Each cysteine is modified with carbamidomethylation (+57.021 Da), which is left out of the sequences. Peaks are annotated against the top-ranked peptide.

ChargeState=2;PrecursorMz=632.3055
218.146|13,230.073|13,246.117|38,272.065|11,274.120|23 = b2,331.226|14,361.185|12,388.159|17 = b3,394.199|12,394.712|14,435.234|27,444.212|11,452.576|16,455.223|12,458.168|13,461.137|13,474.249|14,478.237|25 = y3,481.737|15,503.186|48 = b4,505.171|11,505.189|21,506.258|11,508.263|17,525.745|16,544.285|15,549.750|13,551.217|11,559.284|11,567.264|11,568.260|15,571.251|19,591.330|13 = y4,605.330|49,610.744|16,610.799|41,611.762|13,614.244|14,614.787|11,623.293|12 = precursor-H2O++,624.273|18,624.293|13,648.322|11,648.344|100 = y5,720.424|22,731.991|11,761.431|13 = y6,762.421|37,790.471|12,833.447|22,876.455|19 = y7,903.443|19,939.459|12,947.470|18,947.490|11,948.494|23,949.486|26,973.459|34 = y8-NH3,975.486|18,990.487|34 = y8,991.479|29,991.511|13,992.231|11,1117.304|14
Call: CLNDIGICK(carb)K
Probability: 0.85
Elemental formula: C51H90N16O17S2
Error: -11.6 ppm
Explained intensity: 27%
Backbone bonds with an ion: 6 of 9
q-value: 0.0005
Measured neutral mass: 1262.596 Da
Order not shown by the fragments: C1-L2, C8-K10

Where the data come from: Conditions of this sample: organism: Macaca fascicularis; material: sperm. Proteolytic enzyme: trypsin. Instrument = timsTOF Pro.